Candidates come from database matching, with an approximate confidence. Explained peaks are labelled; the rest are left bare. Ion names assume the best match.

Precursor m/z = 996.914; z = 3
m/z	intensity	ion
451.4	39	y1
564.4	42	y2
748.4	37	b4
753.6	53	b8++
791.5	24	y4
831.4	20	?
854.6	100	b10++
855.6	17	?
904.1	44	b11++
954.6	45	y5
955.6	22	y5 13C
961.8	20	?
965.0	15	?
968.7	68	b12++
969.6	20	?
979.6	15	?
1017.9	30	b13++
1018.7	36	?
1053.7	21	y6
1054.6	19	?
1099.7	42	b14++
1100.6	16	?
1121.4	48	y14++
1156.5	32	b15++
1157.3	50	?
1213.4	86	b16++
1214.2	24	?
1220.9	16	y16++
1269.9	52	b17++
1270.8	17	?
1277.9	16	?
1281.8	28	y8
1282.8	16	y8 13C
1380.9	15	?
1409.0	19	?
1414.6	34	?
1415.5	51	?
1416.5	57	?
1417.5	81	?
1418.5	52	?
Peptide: [+304.2071]-MLAQPLK[+304.2071]DSDVEVYNIIK[+304.2071]
Confidence: confident
Molecular formula: C117[13C]21H229N25[15N]6O38S | Calculated mass: 2987.7187 Da | Matched intensity: 59% | Cleavages seen: 11 of 17 | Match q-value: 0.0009 | Species: Homo sapiens | Observed mass: 2987.720 Da | Order taken from the database: M1-L2, A3-Q4, P5-D8, S9-D10

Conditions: The sample was prepared from Homo sapiens. Recorded for this sample: material: retina (macular punch inferior to fovea); mixed in multiplex: post-mortem interval 12 h and 18 h, 7 donors; fraction: high pH fraction 33% acetonitrile. Proteolysis: trypsin. The spectra come from Orbitrap Eclipse, and fragmentation was by CID. The fragment scans are low resolution (about ±0.5 m/z).